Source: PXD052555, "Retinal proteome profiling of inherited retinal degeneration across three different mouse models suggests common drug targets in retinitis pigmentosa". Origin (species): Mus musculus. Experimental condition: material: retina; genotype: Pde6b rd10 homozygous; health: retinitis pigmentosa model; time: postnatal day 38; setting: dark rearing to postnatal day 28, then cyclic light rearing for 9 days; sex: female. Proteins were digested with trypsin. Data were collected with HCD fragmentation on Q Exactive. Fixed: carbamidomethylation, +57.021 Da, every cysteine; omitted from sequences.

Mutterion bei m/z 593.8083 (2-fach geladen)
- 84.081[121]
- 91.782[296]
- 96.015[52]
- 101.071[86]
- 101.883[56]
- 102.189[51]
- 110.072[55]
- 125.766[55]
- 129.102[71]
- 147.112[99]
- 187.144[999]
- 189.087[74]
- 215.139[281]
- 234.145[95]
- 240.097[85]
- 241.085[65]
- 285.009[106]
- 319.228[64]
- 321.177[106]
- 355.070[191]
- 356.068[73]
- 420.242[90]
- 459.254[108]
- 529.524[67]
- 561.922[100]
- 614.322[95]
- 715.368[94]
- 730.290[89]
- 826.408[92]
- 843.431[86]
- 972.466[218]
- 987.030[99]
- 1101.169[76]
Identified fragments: Imm-K-NH3 at 84.081 | Imm-Q at 101.071 | Imm-H at 110.072 | y(1)-H2O at 129.102 | y(1) at 147.112 | a(2) at 187.144 | b(2) at 215.139 | y(2) at 234.145 | y(3) at 321.177 | y(4) at 420.242 | y(6) at 614.322 | y(7) at 715.368 | y(8)-NH3 at 826.408 | y(8) at 843.431 | y(9) at 972.466
Proposed sequence: TLEQTGHVSSK
Certainty: 99%
Mods: none
Elemental formula: C49H83N15O19
Explained intensity: 60%
Backbone bonds with an ion: 8 of 10
Protein match: Ras GTPase-activating-like protein IQGAP2 (Iqgap2, Q3UQ44)
Location: 1380-1390
Neutral mass: 1185.602 Da